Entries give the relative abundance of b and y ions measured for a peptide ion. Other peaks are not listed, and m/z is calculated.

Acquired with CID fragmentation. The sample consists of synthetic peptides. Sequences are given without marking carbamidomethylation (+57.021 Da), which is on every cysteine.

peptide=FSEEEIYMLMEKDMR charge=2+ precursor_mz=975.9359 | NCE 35
• 1216.5522 = 100 y9
• 1645.7124 = 80 b13
• 809.3644 = 68 y6
• 922.4485 = 58 y7
• 1053.4890 = 57 y8
• 858.8857 = 34 y13^2+
• 902.4017 = 30 y14^2+
• 794.3644 = 26 y12^2+
• 1329.6364 = 24 y10
• 306.1594 = 23 y2
• 678.3239 = 18 y5
• 729.8431 = 18 y11^2+
• 549.2814 = 15 y4
• 1142.5074 = 15 b9
• 898.3829 = 14 b7
• 1458.6790 = 12 y11
• 421.1864 = 9 y3
• 765.8464 = 9 b12^2+
• 735.3196 = 8 b6
• 1029.4233 = 8 b8
• 1273.5480 = 8 b10
• 493.1929 = 7 b4
• 1776.7529 = 7 b14
• 527.2481 = 5 y8^2+
• 622.2355 = 5 b5
• 823.3599 = 5 b13^2+
• 888.8801 = 5 b14^2+
• 1402.5906 = 5 b11
• 665.3218 = 4 y10^2+
• 364.1503 = 3 b3
• 608.7798 = 3 y9^2+
• 1587.7216 = 3 y12
• 1530.6854 = 1 b12

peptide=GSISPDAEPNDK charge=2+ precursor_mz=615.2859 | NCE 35
• 885.3948 = 100 y8
• 473.2354 = 43 y4
• 486.7171 = 33 y9^2+
• 972.4269 = 31 y9
• 345.1768 = 30 b4
• 443.2010 = 30 y8^2+
• 757.3363 = 21 b8
• 543.2591 = 20 y10^2+
• 586.7751 = 16 y11^2+
• 557.2566 = 15 b6
• 602.2780 = 13 y5
• 788.3421 = 6 y7
• 673.3151 = 5 y6
• 258.1448 = 4 b3
• 442.2296 = 4 b5
• 628.2937 = 4 b7
• 1083.4589 = 4 b11
• 968.4319 = 3 b10
• 262.1397 = 2 y2
• 854.3890 = 2 b9
• 1085.5110 = 2 y10

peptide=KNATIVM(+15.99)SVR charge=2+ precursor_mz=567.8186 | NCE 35
• 1006.5350 = 100 y9
• 892.4921 = 43 y8
• 607.3232 = 38 y5
• 821.4550 = 31 y7
• 720.4073 = 26 y6
• 528.3140 = 21 b5
• 508.2548 = 14 y4
• 361.2194 = 7 y3
• 960.5182 = 7 b9
• 243.1452 = 5 b2
• 314.1823 = 5 b3
• 627.3824 = 5 b6
• 175.1190 = 2 y1
• 415.2299 = 2 b4
• 503.7711 = 2 y9^2+

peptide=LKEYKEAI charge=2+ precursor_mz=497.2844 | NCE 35
• 431.7371 = 100 b7^2+
• 440.7424 = 80 y7^2+
• 460.2766 = 30 y4
• 534.2922 = 30 b4
• 791.4298 = 27 b6
• 862.4669 = 27 b7
• 203.1390 = 20 y2
• 662.3872 = 20 b5
• 396.2185 = 13 b6^2+
• 880.4775 = 13 y7
• 332.1816 = 7 y3
• 242.1863 = 3 b2

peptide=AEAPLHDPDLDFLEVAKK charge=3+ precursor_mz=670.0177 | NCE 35
• 868.9645 = 100 y15^2+
• 904.4831 = 74 y16^2+
• 637.8531 = 53 y11^2+
• 587.7724 = 50 b11^2+
• 763.8961 = 45 y13^2+
• 661.3066 = 34 b12^2+
• 734.3468 = 26 b7
• 531.8134 = 23 y9^2+
• 574.3559 = 19 y5
• 417.7578 = 18 y7^2+
• 687.4399 = 18 y6
• 1059.5105 = 16 b10
• 834.5084 = 15 y7
• 946.4265 = 15 b9
• 695.3666 = 13 y12^2+
• 820.4381 = 11 y14^2+
• 949.5353 = 11 y8
• 717.8486 = 10 b13^2+
• 782.3699 = 10 b14^2+
• 1174.5375 = 10 b11
• 201.0870 = 8 b2
• 272.1241 = 8 b3
• 589.3268 = 8 y10^2+
• 619.3198 = 8 b6
• 1274.6991 = 8 y11
• 445.3133 = 6 y4
• 831.9041 = 6 b15^2+
• 867.4227 = 6 b16^2+
• 346.2449 = 5 y3
• 275.2078 = 3 y2
• 369.1768 = 3 b4
• 473.7169 = 3 b9^2+
• 482.2609 = 3 b5
• 530.2589 = 3 b10^2+
• 931.4702 = 3 b17^2+
• 969.0044 = 3 y17^2+
• 1321.6060 = 3 b12
• 416.2034 = 2 b8^2+
• 475.2713 = 2 y8^2+

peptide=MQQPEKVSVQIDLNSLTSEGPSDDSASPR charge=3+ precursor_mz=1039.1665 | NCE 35
• 988.4330 = 100 y10
• 931.4116 = 59 y9
• 1204.5077 = 45 y12
• 1027.5240 = 43 b9
• 1305.5553 = 34 y13
• 1093.0439 = 30 b20^2+
• 1117.4756 = 24 y11
• 956.4958 = 22 b17^2+
• 1379.1478 = 22 b26^2+
• 1422.6638 = 20 b27^2+
• 1000.0119 = 19 b18^2+
• 1364.6672 = 19 y26^2+
• 1064.5332 = 18 b19^2+
• 849.4300 = 13 b15^2+
• 1094.5219 = 13 y21^2+
• 1242.5997 = 13 b23^2+
• 905.9720 = 12 b16^2+
• 1268.6667 = 12 b11
• 841.4236 = 11 b7
• 1155.5826 = 9 b10
• 1343.6293 = 9 b25^2+
• 1428.6965 = 9 y27^2+
• 1300.1133 = 8 b24^2+
• 359.2037 = 7 y3
• 747.3268 = 7 y7
• 866.9028 = 7 y17^2+
• 928.4557 = 7 b8
• 1418.6394 = 7 y14
• 1505.6714 = 7 y15
• 1619.7144 = 7 y16
• 517.2729 = 6 y5
• 614.2603 = 6 b5
• 632.2998 = 6 y6
• 692.3505 = 6 b12^2+
• 805.9140 = 6 b14^2+
• 980.9584 = 6 y19^2+
• 466.2094 = 5 y9^2+
• 748.8925 = 5 b13^2+
• 1471.1902 = 5 b28^2+
• 1496.7777 = 5 b13
• 388.1649 = 4 b3
• 430.2408 = 4 y4
• 634.8370 = 4 b11^2+
• 653.2813 = 4 y13^2+
• 742.3552 = 4 b6
• 753.3394 = 4 y15^2+
• 810.3608 = 4 y16^2+
• 924.4163 = 4 y18^2+
• 1187.5720 = 4 y23^2+
• 1383.6937 = 4 b12
• 1610.8207 = 4 b14
• 578.2950 = 3 b10^2+
• 834.3588 = 3 y8
• 1185.0863 = 3 b22^2+
• 1251.6195 = 3 y24^2+
• 1810.9368 = 3 b16
• 1847.8253 = 3 y18
• 514.2657 = 2 b9^2+
• 559.2415 = 2 y11^2+
• 709.8234 = 2 y14^2+
• 1044.9877 = 2 y20^2+
• 1138.0378 = 2 y22^2+
• 1141.5703 = 2 b21^2+
• 1316.1409 = 2 y25^2+
• 1492.7258 = 2 y28^2+
• 371.6812 = 1 b6^2+
• 374.1670 = 1 y7^2+
• 417.6830 = 1 y8^2+
• 421.2155 = 1 b7^2+
• 485.2177 = 1 b4
• 602.7574 = 1 y12^2+

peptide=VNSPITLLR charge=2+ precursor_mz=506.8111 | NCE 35
• 799.5036 = 100 y7
• 712.4716 = 93 y6
• 214.1186 = 46 b2
• 400.2554 = 32 y7^2+
• 301.1506 = 31 b3
• 288.2030 = 12 y2
• 356.7394 = 9 y6^2+
• 502.3347 = 9 y4
• 401.2871 = 8 y3
• 615.4188 = 8 y5
• 175.1190 = 7 y1
• 913.5466 = 6 y8
• 838.5033 = 5 b8
• 457.2769 = 4 y8^2+
• 725.4192 = 4 b7
• 612.3351 = 2 b6

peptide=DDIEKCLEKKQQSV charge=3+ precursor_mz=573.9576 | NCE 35
• 745.4058 = 100 y12^2+
• 688.8638 = 89 y11^2+
• 624.3425 = 81 y10^2+
• 758.3772 = 43 b12^2+
• 801.8932 = 28 b13^2+
• 630.3187 = 26 b10^2+
• 694.3480 = 20 b11^2+
• 717.4254 = 20 y6
• 231.0612 = 17 b2
• 359.2163 = 17 y6^2+
• 560.2950 = 17 y9^2+
• 802.9193 = 17 y13^2+
• 589.3304 = 15 y5
• 761.3134 = 13 b6
• 344.1452 = 11 b3
• 1003.4401 = 11 b8
• 205.1183 = 7 y2
• 423.7376 = 7 y7^2+
• 473.1878 = 7 b4
• 846.4680 = 7 y7
• 461.2354 = 6 y4
• 480.2797 = 6 y8^2+
• 502.2237 = 6 b8^2+
• 601.2828 = 6 b5
• 874.3975 = 6 b7
• 333.1768 = 4 y3
• 566.2712 = 4 b9^2+
• 959.5520 = 2 y8

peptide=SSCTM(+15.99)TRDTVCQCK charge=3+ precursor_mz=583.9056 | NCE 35
• 788.3228 = 100 y12^2+
• 708.3074 = 60 y11^2+
• 578.2421 = 21 b10^2+
• 595.2327 = 18 y4
• 658.2574 = 13 b11^2+
• 694.3011 = 8 y5
• 528.7079 = 7 b9^2+
• 533.7421 = 6 y8^2+
• 910.3757 = 5 y7
• 795.3488 = 4 y6
• 175.0713 = 3 b2
• 420.6706 = 3 b7^2+
• 478.1840 = 3 b8^2+
• 298.1200 = 2 y4^2+
• 307.1435 = 2 y2
• 335.1020 = 2 b3
• 347.6542 = 2 y5^2+
• 435.2020 = 2 y3
• 802.3020 = 2 b13^2+
• 831.8387 = 2 y13^2+
• 436.1497 = 1 b4
• 722.2867 = 1 b12^2+